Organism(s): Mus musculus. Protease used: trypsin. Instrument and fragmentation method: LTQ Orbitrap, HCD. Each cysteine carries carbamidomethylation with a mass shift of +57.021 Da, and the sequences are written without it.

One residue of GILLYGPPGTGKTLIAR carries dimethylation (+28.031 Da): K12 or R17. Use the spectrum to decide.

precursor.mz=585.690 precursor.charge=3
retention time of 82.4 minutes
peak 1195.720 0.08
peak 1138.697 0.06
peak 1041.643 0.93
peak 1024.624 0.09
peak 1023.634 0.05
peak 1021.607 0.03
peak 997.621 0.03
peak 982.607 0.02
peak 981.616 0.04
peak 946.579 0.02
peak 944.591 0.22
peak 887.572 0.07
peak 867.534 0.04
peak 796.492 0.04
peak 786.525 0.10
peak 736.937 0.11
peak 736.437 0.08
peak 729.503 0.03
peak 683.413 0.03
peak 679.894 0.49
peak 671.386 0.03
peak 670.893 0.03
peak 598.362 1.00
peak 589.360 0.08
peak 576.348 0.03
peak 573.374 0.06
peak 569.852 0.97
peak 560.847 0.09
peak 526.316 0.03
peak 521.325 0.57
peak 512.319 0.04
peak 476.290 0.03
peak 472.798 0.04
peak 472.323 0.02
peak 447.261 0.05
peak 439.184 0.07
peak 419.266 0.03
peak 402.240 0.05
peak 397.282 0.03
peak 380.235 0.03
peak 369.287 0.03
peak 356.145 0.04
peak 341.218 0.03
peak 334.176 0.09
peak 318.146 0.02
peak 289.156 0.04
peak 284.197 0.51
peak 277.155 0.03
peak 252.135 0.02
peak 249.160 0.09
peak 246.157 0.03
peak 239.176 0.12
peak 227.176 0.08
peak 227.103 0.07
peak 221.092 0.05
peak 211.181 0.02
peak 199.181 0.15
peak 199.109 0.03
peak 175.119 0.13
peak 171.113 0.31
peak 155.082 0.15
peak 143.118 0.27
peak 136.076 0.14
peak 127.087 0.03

Modification at K12 explains y_1 at 175.119, y_2 at 246.157 and y_5 at 573.374; modification at R17 does not. GILLYGPPGTGK[+28.0313]TLIAR, with K12 as the site.

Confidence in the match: fairly high, 90%
Fragment ions: 175.119 [y_1] | 246.157 [y_2] | 472.323 [y_4] | 573.374 [y_5] | 729.503 [y_6] | 786.525 [y_7] | 887.572 [y_8] | 944.591 [y_9] | 472.798 [y_9^2] | 1041.643 [y_10] | 521.325 [y_10^2] | 1138.697 [y_11] | 569.852 [y_11^2] | 1195.720 [y_12] | 598.362 [y_12^2] | 679.894 [y_13^2] | 736.437 [y_14^2] | 171.113 [b_2] | 284.197 [b_3] | 397.282 [b_4] | 1023.634 [y_10-H2O] | 1024.624 [y_10-NH3] | 512.319 [y_10-H2O^2] | 560.847 [y_11-H2O^2] | 589.360 [y_12-H2O^2] | 670.893 [y_13-H2O^2] | 671.386 [y_13-NH3^2] | 143.118 [a_2] | 369.287 [a_4] | 127.087 [int. GP-CO] | 155.082 [int. GP] | 199.181 [int. IL-CO] | 221.092 [int. YG] | 227.176 [int. IL] | 249.160 [int. LY-CO] | 252.135 [int. GPP] | 277.155 [int. LY] | 318.146 [int. YGP] | 334.176 [int. LYG] | 447.261 [int. LLYG] | 136.076 [Imm-Y] | 736.937 [y_14^2 isotope]